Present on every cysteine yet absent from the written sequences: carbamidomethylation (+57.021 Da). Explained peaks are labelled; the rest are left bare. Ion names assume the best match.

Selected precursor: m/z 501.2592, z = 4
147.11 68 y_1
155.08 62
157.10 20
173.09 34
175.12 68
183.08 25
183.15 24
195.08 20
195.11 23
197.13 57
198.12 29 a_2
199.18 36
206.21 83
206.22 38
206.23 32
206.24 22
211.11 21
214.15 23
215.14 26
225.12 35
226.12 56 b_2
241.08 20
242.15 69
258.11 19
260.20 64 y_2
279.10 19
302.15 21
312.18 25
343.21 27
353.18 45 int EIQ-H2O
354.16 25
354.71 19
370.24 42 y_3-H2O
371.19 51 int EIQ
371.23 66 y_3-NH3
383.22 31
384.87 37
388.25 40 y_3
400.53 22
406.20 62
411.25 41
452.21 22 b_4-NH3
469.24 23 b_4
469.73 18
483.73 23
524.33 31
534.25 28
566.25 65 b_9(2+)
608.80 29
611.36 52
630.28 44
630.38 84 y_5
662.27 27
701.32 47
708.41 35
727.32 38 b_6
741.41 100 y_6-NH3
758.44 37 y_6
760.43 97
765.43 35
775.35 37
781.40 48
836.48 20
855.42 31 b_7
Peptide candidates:
#1 [Delta:H(2)C(2)]-AQKDEEKM[Oxidation]EIQEIQLK | 90%
PTMs: an acetaldehyde adduct on the N-terminus and oxidation on M8
Precursor error: -0.6 ppm
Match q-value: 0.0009
Protein: Tropomyosin alpha-1 chain (Tpm1, P58771)
Location: 134-149
Measured neutral mass: 2001.008 Da
Residues whose order the peaks leave open: A1-Q2, K3-D4, M8-E9, E12-I13

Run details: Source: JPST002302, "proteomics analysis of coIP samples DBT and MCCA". The sample was obtained from Mus musculus. Co-immunoprecipitation proteomics from mouse hearts to examine interaction partners of BCKDH complex component DBT and of MCCA in wild type versus mitolnc-deficient mice. Specific antibody pull-downs are compared with IgG control pull-downs, with three biological replicates per group, each analysed as several runs. Conditions of this sample: genotype: wild type; treatment: anti-MCCA antibody pull-down. Proteins were cut into peptides with trypsin. The mass spectrometer used was Q Exactive, with HCD as the fragmentation method.